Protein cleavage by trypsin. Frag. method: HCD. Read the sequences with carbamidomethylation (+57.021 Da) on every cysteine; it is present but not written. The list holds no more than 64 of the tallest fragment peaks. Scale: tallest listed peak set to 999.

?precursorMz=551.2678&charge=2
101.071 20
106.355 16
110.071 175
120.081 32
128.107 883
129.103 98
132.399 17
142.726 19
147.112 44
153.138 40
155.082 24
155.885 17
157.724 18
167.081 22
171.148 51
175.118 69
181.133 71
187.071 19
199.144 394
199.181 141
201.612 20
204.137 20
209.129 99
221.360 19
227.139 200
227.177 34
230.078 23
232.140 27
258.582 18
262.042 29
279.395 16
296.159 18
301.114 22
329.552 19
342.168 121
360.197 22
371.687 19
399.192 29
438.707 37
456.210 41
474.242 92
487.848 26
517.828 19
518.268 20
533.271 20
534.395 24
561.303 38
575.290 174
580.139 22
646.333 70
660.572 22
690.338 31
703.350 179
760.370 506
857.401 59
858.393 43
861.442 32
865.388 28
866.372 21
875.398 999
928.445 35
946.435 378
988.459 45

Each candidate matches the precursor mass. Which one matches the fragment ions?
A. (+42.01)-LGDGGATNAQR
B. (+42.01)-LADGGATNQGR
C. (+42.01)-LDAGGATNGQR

Choice B ((+42.01)-LADGGATNQGR). The matched b and y ions number 2 for A, 14 for B and 11 for C.

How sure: 99%
Ion assignments: 175.12 = y1, 232.14 = y2, 360.20 = y3, 474.24 = y4, 575.29 = y5, 646.33 = y6, 703.35 = y7, 760.37 = y8, 875.40 = y9, 946.44 = y10, 227.14 = b2, 342.17 = b3, 399.19 = b4, 456.21 = b5, 371.69 = y8-H2O 2+, 209.13 = b2-H2O, 128.11 = a1, 199.14 = a2, 187.07 = int. AD, 230.08 = int. DGG, 301.11 = int. ADGG, 101.07 = immonium Q